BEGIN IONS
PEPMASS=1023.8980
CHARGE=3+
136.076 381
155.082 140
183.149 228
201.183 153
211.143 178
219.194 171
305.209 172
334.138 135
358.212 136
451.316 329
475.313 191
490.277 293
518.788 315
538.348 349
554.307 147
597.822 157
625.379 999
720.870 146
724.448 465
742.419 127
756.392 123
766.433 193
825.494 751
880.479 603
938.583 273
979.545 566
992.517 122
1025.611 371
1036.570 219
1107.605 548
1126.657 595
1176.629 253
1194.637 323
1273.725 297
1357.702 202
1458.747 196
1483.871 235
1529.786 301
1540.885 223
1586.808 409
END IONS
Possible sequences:
* (+304.21)-GLSGFNVGASYTAGPLFTSLTVSSK(+304.21) | 99%
Elemental formula: C125[13C]14H221N33[15N]2O42
Theoretical neutral mass: 3068.6644 Da
Precursor error: +2.5 ppm
Bonds covered: 20 of 24
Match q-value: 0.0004
Organism: Phaeodactylum tricornutum
Neutral mass: 3068.672 Da
Order taken from the database: G1-L2, S3-F5, P15-L16
What each peak is:
- 136.076: imm Y
- 155.082: int GP
- 183.149: int PL-CO
- 211.143: int PL
- 305.209: whole tag
- 358.212: int PLF
- 451.316: y1
- 475.313: b2
- 538.348: y2
- 625.379: y3
- 724.448: y4
- 766.433: b5
- 825.494: y5
- 880.479: b6
- 938.583: y6
- 979.545: b7
- 1025.611: y7
- 1036.570: b8
- 1107.605: b9
- 1126.657: y8
- 1176.629: b10-H2O
- 1194.637: b10
- 1273.725: y9
- 1357.702: b11
- 1458.747: b12
- 1483.871: y11
- 1529.786: b13
- 1540.885: y12
- 1586.808: b14

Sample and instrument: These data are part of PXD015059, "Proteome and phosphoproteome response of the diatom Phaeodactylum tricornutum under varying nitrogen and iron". The sample is from Phaeodactylum tricornutum. Recorded for this sample: material: cells. enzyme=trypsin. The instrument used was LTQ Orbitrap Velos.